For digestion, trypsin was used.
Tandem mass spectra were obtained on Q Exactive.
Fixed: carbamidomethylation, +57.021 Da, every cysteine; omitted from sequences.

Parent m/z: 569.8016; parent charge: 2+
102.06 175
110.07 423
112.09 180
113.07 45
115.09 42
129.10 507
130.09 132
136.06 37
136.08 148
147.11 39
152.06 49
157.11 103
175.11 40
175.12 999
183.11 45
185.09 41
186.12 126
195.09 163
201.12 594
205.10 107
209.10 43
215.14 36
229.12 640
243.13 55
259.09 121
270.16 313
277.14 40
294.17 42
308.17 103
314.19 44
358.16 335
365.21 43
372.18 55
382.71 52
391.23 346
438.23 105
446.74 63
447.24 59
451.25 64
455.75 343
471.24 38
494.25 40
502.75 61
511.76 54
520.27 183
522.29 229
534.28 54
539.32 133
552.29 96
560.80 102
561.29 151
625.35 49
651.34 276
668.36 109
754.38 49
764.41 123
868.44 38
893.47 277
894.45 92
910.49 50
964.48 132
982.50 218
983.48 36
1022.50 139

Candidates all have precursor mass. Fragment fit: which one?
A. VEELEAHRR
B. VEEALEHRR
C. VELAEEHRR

(A)
How many b and y ions does each candidate match? 12 for A, 8 for B and 6 for C.

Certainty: firm
Labelled peaks: 102.06 imm E, 110.07 imm H, 112.09 imm R-NH3, 157.11 y1-H2O, 175.12 y1, 201.12 a2, 209.10 int AH, 215.14 int EL-CO, 229.12 b2, 243.13 int EL, 259.09 int EE, 270.16 y4++, 294.17 int HR, 314.19 y2-NH3, 358.16 b3, 372.18 int EEL, 382.71 y6-NH3++, 391.23 y6++, 446.74 y7-H2O++, 447.24 y7-NH3++, 451.25 y3-NH3, 455.75 y7++, 471.24 b4, 494.25 int EAHR, 511.76 y8-NH3++, 520.27 y8++, 522.29 y4-NH3, 539.32 y4, 560.80 precursor-H2O++, 561.29 precursor-NH3++, 651.34 y5-NH3, 668.36 y5, 764.41 y6-NH3, 893.47 y7-NH3, 910.49 y7, 964.48 b8, 1022.50 y8-NH3